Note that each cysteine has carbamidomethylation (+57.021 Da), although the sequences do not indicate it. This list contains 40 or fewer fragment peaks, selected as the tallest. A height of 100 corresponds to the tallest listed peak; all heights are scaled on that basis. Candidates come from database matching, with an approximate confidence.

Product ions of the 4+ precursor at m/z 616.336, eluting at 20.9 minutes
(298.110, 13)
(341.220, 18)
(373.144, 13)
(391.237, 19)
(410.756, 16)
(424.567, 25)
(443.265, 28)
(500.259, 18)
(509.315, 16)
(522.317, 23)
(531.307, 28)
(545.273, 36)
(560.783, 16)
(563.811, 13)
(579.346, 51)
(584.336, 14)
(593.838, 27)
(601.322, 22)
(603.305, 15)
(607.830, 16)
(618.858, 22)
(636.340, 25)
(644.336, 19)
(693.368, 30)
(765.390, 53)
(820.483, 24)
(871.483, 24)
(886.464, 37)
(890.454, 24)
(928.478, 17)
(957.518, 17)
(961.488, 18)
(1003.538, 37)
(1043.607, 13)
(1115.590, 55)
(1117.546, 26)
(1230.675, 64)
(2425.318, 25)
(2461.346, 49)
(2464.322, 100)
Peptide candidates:
1) HRPRPYPPNVGEEIQIGHIPR [very likely, 90%]
Calculated mass: 2461.3091 Da
Explained intensity: 33%
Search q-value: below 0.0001
Neutral mass: 2461.315 Da
Assignments: b(11)+++ 424.567 | y(4) 522.317 | y(5) 579.346 | b(10)++ 607.830 | b(11)++ 636.340 | b(18)+++ 693.368 | b(13)++ 765.390 | y(7) 820.483 | b(9) 1115.590 | y(11)-H2O 1230.675

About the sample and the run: Sample: Homo sapiens. Digestion protease: trypsin. Recorded on maXis.